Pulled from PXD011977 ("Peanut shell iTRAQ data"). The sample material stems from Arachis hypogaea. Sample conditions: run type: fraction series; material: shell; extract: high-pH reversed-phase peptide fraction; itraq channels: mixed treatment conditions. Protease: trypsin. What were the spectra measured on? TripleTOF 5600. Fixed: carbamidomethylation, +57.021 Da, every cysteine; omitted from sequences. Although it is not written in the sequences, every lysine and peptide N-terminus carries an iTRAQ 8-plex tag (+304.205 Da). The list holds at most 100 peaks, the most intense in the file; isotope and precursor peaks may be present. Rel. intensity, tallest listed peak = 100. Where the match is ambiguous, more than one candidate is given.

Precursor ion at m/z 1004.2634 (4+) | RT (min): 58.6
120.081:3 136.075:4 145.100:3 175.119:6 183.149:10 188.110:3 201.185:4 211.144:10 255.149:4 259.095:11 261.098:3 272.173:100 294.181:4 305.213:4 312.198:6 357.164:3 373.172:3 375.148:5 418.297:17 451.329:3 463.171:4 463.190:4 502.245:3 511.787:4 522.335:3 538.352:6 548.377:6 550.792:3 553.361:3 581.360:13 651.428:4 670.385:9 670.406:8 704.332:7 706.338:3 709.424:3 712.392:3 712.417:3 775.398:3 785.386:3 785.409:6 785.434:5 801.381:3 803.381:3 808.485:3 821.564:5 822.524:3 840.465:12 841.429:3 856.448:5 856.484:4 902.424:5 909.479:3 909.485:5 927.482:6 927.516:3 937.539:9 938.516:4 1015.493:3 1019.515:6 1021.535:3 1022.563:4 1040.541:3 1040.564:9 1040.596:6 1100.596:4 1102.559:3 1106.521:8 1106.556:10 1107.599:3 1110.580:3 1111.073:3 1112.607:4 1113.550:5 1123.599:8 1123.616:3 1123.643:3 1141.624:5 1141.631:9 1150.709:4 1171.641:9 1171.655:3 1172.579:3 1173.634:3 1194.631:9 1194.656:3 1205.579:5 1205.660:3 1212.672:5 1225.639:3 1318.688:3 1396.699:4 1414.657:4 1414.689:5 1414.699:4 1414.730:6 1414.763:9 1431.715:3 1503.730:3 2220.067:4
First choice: LYMQSLTASDVAPIPLTPSYDGALVSYADGILDPR (0.99)
Modified residues: only the fixed ones | Molecular formula: C174[13C]7H285N42[15N]O57S | Calculated monoisotopic mass: 4013.0650 Da | Error: -10.1 ppm | Matched intensity: 51% | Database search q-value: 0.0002 | Protein's organism: Arachis hypogaea | Neutral mass: 4013.024 Da | Order not shown by the fragments: S9-D10, V11-I14, P15-A23, G30-D33
Labelled peaks: y2 = 272.173, b1 = 418.297, b2 = 581.360, b4 = 840.465, y10 = 1106.556, int(PI-CO) = 183.149, int(PI) = 211.144, b6 = 1040.564, y6 = 670.385, b5 = 927.482, y1 = 175.119, b10 = 1414.730, y9 = 1019.515, y7 = 785.409, y8 = 856.448, b7 = 1141.624, y11 = 1205.579, b8 = 1212.672, int(TASD) = 375.148, immonium Y = 136.075, b6-H2O = 1022.563, tag ion = 305.213, y21 = 2220.067, y2-NH3 = 255.149, b10-H2O = 1396.699, int(PIPLT) = 522.335, a2 = 553.361, b3 = 712.392, b8-H2O = 1194.656, y12 = 1318.688, b5-H2O = 909.479, y21++ = 1110.580, y21++ isotope = 1111.073, b7-H2O = 1123.616, int(ASDV) = 373.172